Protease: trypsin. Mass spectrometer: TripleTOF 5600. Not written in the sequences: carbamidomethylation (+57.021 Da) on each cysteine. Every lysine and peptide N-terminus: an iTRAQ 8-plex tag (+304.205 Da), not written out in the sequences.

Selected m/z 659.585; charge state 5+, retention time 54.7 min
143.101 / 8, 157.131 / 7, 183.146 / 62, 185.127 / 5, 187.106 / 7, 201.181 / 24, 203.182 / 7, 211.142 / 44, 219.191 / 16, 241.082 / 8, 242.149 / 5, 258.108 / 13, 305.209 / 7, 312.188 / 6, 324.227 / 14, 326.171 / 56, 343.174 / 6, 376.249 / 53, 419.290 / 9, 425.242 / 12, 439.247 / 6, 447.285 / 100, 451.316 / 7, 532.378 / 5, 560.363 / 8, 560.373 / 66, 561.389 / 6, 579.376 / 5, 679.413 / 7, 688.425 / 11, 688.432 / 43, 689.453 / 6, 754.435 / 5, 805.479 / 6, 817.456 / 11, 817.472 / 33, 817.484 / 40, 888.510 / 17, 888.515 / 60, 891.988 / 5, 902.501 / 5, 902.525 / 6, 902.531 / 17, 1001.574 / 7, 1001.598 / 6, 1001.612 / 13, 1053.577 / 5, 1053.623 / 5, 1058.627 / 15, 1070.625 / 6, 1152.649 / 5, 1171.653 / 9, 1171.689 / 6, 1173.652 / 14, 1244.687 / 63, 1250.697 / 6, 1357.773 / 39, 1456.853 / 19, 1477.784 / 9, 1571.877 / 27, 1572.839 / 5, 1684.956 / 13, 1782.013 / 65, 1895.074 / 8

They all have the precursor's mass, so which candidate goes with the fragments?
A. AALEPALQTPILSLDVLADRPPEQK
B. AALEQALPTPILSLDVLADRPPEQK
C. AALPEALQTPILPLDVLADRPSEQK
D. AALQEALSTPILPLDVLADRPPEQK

D
Matched b and y ions: 14 for A, 17 for B, 5 for C and 20 for D.

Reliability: secure
Marked peaks: 185.127 (internal AL), 211.142 (internal PI), 242.149 (internal LQ), 258.108 (internal QE), 324.227 (internal PIL), 326.171 (internal PLD), 343.174 (internal ADR), 376.249 (b1), 419.290 (a2), 425.242 (internal PLDV), 447.285 (b2), 451.316 (y1), 532.378 (a3), 560.373 (b3), 579.376 (y2), 688.432 (b4), 805.479 (y4), 817.472 (b5), 888.510 (b6), 902.525 (y5), 1001.598 (b7), 1058.627 (y6), 1070.625 (b8-H2O), 1171.653 (b9-H2O), 1173.652 (y7), 1244.687 (y8), 1357.773 (y9), 1456.853 (y10), 1571.877 (y11), 1684.956 (y12), 1782.013 (y13), 1895.074 (y14)